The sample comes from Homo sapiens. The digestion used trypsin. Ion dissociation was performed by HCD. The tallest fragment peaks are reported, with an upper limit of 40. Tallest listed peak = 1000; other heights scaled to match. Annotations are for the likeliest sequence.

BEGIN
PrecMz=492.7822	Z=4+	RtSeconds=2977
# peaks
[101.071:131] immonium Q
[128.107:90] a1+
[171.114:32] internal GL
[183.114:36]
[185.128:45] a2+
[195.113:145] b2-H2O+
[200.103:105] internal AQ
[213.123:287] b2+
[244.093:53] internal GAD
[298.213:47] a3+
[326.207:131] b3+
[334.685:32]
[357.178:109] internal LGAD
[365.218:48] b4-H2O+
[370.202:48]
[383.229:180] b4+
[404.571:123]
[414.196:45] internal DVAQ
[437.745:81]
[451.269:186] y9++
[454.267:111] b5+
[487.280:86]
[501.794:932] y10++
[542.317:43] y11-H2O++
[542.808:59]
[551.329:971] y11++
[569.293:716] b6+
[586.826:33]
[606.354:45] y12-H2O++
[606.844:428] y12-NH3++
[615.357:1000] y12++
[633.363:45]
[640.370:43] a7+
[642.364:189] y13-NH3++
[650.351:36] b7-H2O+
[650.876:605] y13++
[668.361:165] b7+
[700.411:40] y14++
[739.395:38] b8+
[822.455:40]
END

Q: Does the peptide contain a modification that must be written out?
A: Yes (acetylation on the N-terminus).

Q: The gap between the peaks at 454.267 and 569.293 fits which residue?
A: The distance between the peaks is 115.026, which fits the residue mass of aspartate (D), 115.027.

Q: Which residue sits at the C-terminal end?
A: Lysine (K).

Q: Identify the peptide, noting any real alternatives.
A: [Acetyl]-LGLGADVAQVTGALRSGRGK
Match probability: 99%

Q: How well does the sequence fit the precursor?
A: Since the calculated m/z is 492.7801, the error works out to +4.3 ppm.